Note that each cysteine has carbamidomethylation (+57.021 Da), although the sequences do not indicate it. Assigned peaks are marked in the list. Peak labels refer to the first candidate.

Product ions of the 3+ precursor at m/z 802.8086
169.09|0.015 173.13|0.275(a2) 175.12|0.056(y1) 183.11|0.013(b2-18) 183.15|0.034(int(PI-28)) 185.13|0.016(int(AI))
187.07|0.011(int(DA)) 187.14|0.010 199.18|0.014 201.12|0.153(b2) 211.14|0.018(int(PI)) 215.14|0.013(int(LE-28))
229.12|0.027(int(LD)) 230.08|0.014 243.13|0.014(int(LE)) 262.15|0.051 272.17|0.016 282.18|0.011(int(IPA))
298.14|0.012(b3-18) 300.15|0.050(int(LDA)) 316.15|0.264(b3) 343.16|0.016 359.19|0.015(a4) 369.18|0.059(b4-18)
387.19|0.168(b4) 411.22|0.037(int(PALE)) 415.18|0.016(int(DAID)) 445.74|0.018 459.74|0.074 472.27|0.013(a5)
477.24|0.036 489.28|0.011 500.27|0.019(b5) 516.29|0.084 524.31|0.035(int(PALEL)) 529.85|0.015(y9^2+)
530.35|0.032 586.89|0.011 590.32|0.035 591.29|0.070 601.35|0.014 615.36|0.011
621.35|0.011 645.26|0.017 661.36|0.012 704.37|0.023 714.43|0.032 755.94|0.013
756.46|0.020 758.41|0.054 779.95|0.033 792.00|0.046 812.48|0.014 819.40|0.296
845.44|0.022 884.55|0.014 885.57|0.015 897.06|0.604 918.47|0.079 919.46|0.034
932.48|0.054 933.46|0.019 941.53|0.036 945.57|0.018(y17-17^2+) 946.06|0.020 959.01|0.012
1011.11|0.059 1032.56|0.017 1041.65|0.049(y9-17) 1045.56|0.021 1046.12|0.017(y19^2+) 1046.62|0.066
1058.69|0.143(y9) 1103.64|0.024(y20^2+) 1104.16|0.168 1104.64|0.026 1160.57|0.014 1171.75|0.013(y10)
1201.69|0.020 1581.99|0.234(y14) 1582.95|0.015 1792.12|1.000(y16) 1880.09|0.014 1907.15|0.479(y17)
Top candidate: SLDAIDPIPALELPPPIIPLRR
ID confidence: fairly high
PTMs: none; Theoretical neutral mass: 2405.4046 Da; Intensity explained: 58%; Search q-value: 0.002; From protein: Ankyrin repeat protein nuc-2 (SMACR_06722, A0A8S8ZSB0); Position in protein: 555-576; Measured neutral mass: 2405.404 Da

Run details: organism=Sordaria macrospora. Experimental condition: strain: R19027 (wild type); genotype: wild type; genome: PRJNA391581; material: mycelium; time: 7 days; medium: BMM liquid medium; method: trypsin digestion, pH 8. The protease here was trypsin.